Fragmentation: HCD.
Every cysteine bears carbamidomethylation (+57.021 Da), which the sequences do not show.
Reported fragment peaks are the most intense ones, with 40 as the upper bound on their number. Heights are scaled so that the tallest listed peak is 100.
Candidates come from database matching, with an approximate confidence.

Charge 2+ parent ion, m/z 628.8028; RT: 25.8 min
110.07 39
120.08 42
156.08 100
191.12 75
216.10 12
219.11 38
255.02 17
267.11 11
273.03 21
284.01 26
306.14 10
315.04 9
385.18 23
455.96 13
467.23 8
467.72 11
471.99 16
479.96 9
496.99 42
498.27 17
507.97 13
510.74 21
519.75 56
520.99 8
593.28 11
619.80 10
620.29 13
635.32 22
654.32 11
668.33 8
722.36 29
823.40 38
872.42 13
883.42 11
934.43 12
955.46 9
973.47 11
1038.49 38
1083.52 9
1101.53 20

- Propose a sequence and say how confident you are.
  AFSQTSHLTQH
Probability: 99%

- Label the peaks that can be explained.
  156.08 (y1), 191.12 (a2), 519.75 (y9++), 120.08 (F immonium), 110.07 (H immonium), 823.40 (y7), 219.11 (b2), 1038.49 (y9), 722.36 (y6), 385.18 (y3), 635.32 (y5), 510.74 (y9-H2O++), 1101.53 (b10), 498.27 (y4), 620.29 (precursor-NH3++), 872.42 (b8), 934.43 (y8-NH3), 216.10 (internal SQ), 593.28 (y10++), 267.11 (y2-NH3), 467.72 (y8-NH3++), 973.47 (b9), 306.14 (b3), 619.80 (precursor-H2O++), 1083.52 (b10-H2O), 955.46 (b9-H2O), 467.23 (y8-H2O++)